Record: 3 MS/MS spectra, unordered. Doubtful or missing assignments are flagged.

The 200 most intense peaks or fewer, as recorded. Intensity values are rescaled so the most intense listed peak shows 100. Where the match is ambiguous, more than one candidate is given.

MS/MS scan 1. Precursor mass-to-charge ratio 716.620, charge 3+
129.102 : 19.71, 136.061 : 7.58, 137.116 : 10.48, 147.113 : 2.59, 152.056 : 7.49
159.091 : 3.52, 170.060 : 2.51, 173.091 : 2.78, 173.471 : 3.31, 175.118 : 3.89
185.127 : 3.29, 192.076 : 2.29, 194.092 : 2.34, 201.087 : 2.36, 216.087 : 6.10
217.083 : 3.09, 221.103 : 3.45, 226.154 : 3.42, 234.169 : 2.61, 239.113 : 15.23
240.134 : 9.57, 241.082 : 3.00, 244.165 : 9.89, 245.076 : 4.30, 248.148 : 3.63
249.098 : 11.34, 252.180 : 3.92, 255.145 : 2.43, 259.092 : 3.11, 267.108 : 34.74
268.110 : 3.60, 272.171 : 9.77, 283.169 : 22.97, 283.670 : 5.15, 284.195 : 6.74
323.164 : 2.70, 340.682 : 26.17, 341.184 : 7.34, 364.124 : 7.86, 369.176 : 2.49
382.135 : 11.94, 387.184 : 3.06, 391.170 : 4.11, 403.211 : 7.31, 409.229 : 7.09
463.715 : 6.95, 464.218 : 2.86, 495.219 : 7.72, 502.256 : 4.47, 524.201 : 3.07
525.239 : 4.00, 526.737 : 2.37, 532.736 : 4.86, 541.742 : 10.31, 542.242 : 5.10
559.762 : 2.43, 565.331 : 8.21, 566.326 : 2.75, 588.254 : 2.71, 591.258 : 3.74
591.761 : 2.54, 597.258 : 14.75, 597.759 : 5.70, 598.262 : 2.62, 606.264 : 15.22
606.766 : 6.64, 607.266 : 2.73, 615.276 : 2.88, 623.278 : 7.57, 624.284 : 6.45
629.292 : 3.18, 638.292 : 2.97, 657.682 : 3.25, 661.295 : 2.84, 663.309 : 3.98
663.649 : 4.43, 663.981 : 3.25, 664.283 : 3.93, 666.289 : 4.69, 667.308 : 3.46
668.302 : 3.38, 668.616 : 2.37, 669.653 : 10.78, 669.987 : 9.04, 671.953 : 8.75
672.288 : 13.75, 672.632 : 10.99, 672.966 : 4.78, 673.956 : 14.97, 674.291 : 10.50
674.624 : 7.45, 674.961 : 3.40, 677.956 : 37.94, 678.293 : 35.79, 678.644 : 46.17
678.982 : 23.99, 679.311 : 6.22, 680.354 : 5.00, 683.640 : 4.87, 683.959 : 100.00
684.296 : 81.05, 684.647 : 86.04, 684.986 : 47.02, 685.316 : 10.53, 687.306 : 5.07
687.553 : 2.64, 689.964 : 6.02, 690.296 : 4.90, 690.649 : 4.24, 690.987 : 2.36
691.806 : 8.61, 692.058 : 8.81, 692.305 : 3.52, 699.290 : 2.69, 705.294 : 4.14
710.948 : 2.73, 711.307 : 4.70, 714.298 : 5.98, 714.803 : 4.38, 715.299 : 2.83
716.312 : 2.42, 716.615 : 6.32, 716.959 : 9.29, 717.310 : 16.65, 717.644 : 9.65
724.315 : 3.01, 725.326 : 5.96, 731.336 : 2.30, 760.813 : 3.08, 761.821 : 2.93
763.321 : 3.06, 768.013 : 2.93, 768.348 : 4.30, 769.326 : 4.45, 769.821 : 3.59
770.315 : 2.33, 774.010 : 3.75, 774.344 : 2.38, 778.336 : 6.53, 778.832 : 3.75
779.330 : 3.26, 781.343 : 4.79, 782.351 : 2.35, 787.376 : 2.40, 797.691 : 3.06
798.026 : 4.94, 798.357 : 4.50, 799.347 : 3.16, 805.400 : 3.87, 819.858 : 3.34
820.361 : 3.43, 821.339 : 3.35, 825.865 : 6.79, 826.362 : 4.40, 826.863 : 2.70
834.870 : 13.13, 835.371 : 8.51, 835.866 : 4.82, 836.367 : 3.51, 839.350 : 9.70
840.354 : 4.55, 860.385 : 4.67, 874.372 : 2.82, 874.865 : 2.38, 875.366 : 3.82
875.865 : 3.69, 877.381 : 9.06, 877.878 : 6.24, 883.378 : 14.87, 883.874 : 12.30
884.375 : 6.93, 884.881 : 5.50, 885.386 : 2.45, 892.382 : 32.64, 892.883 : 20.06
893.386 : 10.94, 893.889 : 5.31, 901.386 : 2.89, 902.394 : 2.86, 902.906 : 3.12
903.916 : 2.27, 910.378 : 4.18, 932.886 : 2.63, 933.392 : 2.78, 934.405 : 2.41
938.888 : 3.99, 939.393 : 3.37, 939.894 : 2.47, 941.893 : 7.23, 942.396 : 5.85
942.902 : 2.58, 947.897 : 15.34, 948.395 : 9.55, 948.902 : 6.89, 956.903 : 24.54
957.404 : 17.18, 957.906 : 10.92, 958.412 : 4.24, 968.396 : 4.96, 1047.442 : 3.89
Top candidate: HEDLQTDES[+79.9663]SMDDRHPR [uncertain]; HEDLQTDESS[+79.9663]MDDRHPR [uncertain]
Same sequence; the site is what is uncertain.
From protein: Ran-binding protein 10 (RANBP10, Q6VN20)
Precursor neutral mass: 2146.838 Da
Identified fragments for the leading candidate:
683.96,precursor-H3PO4+++
684.30,precursor-H3PO4+++ isotope
267.11,b2
892.38,y15-H3PO4++
340.68,y5++
956.90,y16-H3PO4++
283.17,y4++
892.88,y15-H3PO4++ isotope
957.40,y16-H3PO4++ isotope
239.11,a2
834.87,y14-H3PO4++
382.14,b3
249.10,b2-H2O
893.39,y15-H3PO4++ 2nd isotope
957.91,y16-H3PO4++ 2nd isotope
541.74,y9-H3PO4++
272.17,y2
839.35,b7
716.96,precursor+++ isotope
835.37,y14-H3PO4++ isotope
565.33,y4
364.12,b3-H2O
495.22,b4
623.28,b5
341.18,y5++ isotope
409.23,y3
463.72,y7++
716.62,precursor+++
714.30,y12-H3PO4++
893.89,y15-H3PO4++ 3rd isotope
283.67,y4++ isotope
542.24,y9-H3PO4++ isotope
680.35,y5
968.40,b8
835.87,y14-H3PO4++ 2nd isotope
840.35,b7 isotope
714.80,y12-H3PO4++ isotope
245.08,internal ED
958.41,y16-H3PO4++ 3rd isotope
175.12,y1
268.11,b2 isotope
836.37,y14-H3PO4++ 3rd isotope
821.34,b7-H2O
217.08,internal TD
464.22,y7++ isotope
715.30,y12-H3PO4++ 2nd isotope
566.33,y4 isotope
710.95,precursor-NH3+++
255.15,y2-NH3

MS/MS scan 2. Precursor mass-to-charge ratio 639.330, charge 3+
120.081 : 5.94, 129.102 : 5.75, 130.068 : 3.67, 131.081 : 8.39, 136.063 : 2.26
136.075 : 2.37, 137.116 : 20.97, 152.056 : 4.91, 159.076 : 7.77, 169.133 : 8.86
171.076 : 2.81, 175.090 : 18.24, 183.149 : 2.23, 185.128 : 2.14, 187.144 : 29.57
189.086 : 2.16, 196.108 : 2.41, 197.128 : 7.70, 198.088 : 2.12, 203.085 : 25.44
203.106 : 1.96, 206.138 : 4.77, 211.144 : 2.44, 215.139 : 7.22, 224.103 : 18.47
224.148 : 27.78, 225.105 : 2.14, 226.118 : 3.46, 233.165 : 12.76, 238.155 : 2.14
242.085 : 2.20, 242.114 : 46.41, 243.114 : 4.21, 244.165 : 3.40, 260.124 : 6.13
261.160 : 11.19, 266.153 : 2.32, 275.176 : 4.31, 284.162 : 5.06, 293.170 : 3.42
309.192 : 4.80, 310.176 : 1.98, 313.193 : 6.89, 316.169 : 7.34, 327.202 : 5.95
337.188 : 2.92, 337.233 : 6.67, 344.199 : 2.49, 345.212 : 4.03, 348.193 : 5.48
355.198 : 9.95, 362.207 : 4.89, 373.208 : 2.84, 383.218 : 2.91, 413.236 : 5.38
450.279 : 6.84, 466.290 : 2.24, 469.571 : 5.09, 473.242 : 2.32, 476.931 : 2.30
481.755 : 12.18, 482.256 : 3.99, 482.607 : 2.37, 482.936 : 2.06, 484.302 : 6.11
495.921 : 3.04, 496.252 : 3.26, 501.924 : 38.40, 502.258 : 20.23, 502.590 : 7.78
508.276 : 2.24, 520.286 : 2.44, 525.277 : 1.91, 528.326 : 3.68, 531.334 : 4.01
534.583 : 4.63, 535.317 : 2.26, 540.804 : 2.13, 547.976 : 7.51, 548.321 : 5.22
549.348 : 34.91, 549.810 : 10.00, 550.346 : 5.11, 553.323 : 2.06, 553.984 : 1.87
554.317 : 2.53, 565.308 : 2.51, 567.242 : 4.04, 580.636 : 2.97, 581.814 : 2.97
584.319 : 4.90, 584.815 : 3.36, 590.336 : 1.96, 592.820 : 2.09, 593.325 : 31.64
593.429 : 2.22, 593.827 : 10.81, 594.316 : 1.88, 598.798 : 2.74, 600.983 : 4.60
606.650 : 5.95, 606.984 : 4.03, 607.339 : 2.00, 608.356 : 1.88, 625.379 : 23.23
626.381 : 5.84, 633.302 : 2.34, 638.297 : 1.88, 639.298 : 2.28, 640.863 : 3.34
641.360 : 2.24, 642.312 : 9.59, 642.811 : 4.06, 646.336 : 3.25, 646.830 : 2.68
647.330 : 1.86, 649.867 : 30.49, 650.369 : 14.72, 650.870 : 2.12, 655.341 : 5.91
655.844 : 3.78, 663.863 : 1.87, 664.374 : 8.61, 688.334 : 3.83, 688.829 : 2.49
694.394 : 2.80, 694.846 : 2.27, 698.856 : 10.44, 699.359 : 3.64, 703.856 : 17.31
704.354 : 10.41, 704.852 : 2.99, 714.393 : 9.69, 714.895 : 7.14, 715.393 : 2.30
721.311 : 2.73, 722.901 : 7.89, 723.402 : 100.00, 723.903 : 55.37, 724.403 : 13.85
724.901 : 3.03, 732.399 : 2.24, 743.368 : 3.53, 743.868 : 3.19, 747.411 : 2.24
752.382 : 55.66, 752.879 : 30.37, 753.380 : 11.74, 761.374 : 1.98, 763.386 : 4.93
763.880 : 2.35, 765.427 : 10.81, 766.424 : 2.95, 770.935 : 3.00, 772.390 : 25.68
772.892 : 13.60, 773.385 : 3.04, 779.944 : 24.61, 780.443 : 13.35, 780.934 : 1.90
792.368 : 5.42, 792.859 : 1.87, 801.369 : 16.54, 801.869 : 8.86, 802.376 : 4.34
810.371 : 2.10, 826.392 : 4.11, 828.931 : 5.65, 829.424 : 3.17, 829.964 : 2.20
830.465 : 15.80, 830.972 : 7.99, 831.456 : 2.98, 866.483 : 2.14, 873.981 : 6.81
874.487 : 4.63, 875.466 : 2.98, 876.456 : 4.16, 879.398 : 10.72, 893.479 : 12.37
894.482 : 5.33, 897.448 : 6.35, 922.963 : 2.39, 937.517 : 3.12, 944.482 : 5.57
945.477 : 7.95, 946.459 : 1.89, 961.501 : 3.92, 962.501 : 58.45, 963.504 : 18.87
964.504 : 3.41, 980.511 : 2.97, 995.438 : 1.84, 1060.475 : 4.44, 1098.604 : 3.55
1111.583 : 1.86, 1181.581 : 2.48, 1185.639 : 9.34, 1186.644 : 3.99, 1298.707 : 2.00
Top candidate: ASTIFLSK[+8.0142]S[+79.9663]QTDVR[+10.0083]EK[+8.0142] [secure]
Modifications: a heavy SILAC label on K8, phosphorylation on S9, a heavy SILAC label on R14 and a heavy SILAC label on K16
Intensity explained: 57%
Bond coverage: 13 of 15
Precursor neutral mass: 1914.968 Da
Identified fragments:
723.40,y12-H3PO4++
962.50,y8-H3PO4
723.90,y12-H3PO4++ isotope
242.11,b3-H2O
549.35,y4
593.33,y10-H3PO4++
649.87,y11-H3PO4++
187.14,internal TI-CO
224.15,internal SK[+8.0142]
772.39,y12++
779.94,y13-H3PO4++
137.12,y1-H2O
963.50,y8-H3PO4 isotope
830.47,y14-H3PO4++
650.37,y11-H3PO4++ isotope
724.40,y12-H3PO4++ 2nd isotope
772.89,y12++ isotope
780.44,y13-H3PO4++ isotope
233.17,internal IF-CO
893.48,y7
481.76,y8-H3PO4++
261.16,internal IF
593.83,y10-H3PO4++ isotope
765.43,y6
698.86,y11++
549.81,y9-H3PO4++
355.20,b4-H2O
642.31,y10++
1185.64,y10-H3PO4
664.37,y5
131.08,a2
830.97,y14-H3PO4++ isotope
159.08,b2
197.13,internal TI-H2O
215.14,internal TI
450.28,y3
873.98,y15-H3PO4++
337.23,internal LSK[+8.0142]
260.12,b3
484.30,internal FLSK[+8.0142]
120.08,F immonium
828.93,y13++
348.19,internal FLS
894.48,y7 isotope
550.35,y4 isotope
763.39,y12-H2O++
362.21,internal TIF
206.14,internal SK[+8.0142]-H2O
874.49,y15-H3PO4++ isotope
1060.48,y8
275.18,y4++
243.11,b3-H2O isotope
876.46,y7-NH3
642.81,y10++ isotope
345.21,a4
531.33,y4-H2O
482.26,internal TDVR[+10.0083]
1186.64,y10-H3PO4 isotope
699.36,y11++ isotope
1098.60,y9-H3PO4
964.50,y8-H3PO4 2nd isotope
829.42,y13++ isotope
773.39,y12++ 2nd isotope
724.90,y12-H3PO4++ 3rd isotope
875.47,y7-H2O
766.42,y6 isotope
383.22,y6++
373.21,b4
171.08,internal ST-H2O
598.80,y9++
344.20,internal TIF-H2O
922.96,y15++
763.88,y12-H2O++ isotope
747.41,y6-H2O
189.09,internal ST
650.87,y11-H3PO4++ 2nd isotope
780.93,y13-H3PO4++ 2nd isotope

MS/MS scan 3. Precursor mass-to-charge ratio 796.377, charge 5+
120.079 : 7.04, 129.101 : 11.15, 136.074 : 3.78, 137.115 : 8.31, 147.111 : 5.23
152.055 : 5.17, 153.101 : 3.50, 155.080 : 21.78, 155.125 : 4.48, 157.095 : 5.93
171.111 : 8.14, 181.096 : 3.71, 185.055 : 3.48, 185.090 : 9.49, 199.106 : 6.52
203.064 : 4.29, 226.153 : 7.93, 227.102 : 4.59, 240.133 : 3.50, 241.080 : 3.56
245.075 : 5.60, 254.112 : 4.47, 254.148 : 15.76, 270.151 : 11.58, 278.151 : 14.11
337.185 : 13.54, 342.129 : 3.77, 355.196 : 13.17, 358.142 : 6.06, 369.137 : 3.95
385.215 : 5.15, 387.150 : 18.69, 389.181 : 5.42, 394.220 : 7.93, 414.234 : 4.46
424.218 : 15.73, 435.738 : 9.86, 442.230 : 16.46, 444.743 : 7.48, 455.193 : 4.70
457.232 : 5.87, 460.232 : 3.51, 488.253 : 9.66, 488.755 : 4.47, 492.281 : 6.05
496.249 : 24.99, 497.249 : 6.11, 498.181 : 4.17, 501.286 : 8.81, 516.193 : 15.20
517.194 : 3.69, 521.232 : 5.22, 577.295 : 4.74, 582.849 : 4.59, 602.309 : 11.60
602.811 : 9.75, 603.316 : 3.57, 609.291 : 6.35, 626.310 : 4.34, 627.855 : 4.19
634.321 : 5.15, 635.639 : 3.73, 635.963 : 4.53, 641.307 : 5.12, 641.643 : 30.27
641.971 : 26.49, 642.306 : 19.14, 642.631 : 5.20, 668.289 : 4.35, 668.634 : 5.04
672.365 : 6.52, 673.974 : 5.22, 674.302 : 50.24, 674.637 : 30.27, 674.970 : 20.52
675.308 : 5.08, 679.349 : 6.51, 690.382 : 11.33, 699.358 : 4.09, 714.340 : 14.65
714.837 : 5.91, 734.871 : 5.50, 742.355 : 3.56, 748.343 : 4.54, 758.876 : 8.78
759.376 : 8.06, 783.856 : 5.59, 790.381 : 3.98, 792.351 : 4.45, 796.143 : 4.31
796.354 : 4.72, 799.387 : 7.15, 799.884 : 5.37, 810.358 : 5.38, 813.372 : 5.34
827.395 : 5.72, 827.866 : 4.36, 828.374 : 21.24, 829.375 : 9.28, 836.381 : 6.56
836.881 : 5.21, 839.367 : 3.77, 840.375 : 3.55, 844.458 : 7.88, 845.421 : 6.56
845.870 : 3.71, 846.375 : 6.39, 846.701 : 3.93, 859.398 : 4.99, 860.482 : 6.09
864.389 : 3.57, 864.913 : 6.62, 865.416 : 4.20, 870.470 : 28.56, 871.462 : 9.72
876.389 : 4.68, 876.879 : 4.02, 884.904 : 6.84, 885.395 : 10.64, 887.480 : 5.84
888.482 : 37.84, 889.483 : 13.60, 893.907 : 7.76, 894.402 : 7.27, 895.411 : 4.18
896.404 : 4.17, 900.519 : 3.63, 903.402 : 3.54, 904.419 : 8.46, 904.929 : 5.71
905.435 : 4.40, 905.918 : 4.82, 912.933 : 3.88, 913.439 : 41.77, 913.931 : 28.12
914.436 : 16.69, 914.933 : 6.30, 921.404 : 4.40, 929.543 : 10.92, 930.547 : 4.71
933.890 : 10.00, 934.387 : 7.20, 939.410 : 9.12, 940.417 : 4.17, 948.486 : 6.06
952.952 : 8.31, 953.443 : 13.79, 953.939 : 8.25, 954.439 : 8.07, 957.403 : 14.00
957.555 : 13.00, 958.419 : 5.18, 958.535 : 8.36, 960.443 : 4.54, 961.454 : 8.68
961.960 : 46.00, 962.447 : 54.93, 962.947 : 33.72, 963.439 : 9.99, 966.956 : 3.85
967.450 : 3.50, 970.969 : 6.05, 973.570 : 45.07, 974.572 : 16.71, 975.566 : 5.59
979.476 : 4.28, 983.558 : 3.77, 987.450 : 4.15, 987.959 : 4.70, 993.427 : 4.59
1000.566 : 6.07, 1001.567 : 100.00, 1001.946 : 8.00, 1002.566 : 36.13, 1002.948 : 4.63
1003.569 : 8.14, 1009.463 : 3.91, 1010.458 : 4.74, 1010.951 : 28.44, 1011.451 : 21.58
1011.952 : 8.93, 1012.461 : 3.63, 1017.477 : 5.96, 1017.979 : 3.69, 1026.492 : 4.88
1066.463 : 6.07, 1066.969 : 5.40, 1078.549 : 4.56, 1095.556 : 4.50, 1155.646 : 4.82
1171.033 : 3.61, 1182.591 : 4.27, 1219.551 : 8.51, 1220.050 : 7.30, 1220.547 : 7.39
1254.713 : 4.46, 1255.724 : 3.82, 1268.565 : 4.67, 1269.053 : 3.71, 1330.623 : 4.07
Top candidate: TPPR[+10.0083]DLPTIPGVTSPSSDEPPMEASQSHLR[+10.0083]NS[+79.9663]PEDK[+8.0142] [probable]; TPPR[+10.0083]DLPTIPGVTSPSSDEPPMEAS[+79.9663]QSHLR[+10.0083]NSPEDK[+8.0142] [outside chance]; TPPR[+10.0083]DLPTIPGVTSPSSDEPPMEASQS[+79.9663]HLR[+10.0083]NSPEDK[+8.0142] [outside chance]
Same sequence; the site is what is uncertain.
Modifications: a heavy SILAC label on R4, a heavy SILAC label on R30, phosphorylation on S32 and a heavy SILAC label on K36
Intensity explained: 62%
Bond coverage: 14 of 35
From protein: Eukaryotic translation initiation factor 4E-binding protein 1 (EIF4EBP1, Q13541)
Precursor neutral mass: 3976.849 Da
Identified fragments for the leading candidate:
1001.57,b9
962.45,y17-H3PO4++ isotope
674.30,y17+++
961.96,y17-H3PO4++
973.57,a9
913.44,y16-H3PO4++
888.48,b8
1002.57,b9 isotope
962.95,y17-H3PO4++ 2nd isotope
674.64,y17+++ isotope
870.47,b8-H2O
1010.95,y17++
913.93,y16-H3PO4++ isotope
496.25,y4
155.08,internal PG
1011.45,y17++ isotope
674.97,y17+++ 2nd isotope
387.15,internal PSSD
974.57,a9 isotope
914.44,y16-H3PO4++ 2nd isotope
442.23,internal PGVTS
254.15,internal PGV
516.19,internal PSSDE
278.15,b3-H2O
889.48,b8 isotope
337.19,b6-NH3++
355.20,internal PGVT
270.15,y2
690.38,b6
129.10,internal GV-CO
963.44,y17-H3PO4++ 3rd isotope
435.74,b8-H2O++
871.46,b8-NH3
185.09,internal SP
1011.95,y17++ 2nd isotope
501.29,b9++
1219.55,y22-H3PO4++
137.12,y1-H2O
1003.57,b9 2nd isotope
171.11,a2
1001.95,y17-H2O++
394.22,b7++
444.74,b8++
1220.55,y22-H3PO4++ 2nd isotope
1220.05,y22-H3PO4++ isotope
799.39,y14-H3PO4++
864.91,y15-H3PO4++
845.42,y7-H3PO4
199.11,b2
672.37,b6-H2O
914.93,y16-H3PO4++ 3rd isotope
497.25,y4 isotope
860.48,a8
1066.46,y18-H2O++
358.14,internal PME
492.28,b9-H2O++
970.97,b19-NH3++
157.10,internal GV
245.08,internal DE
975.57,a9 2nd isotope
783.86,y13++
734.87,y13-H3PO4++
1066.97,y18-H2O++ isotope
799.88,y14-H3PO4++ isotope
385.22,b7-H2O++
675.31,y17+++ 3rd isotope
1026.49,y18-H3PO4++
1155.65,b11
577.30,b5
455.19,internal EPPM
227.10,internal EP
748.34,y12++
1095.56,y9-H3PO4
155.13,y1
1254.71,b12
203.06,internal SD
1182.59,y10-H3PO4
865.42,y15-H3PO4++ isotope
627.86,b12++
1255.72,b12 isotope
342.13,internal DEP
983.56,b9-H2O
839.37,y14-H2O++
181.10,b2-H2O
517.19,internal PSSDE isotope
1012.46,y17++ 3rd isotope
1171.03,y21-H3PO4++
185.06,internal SD-H2O

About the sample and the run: Material from Homo sapiens was analysed. The mass spectrometer was Orbitrap Fusion.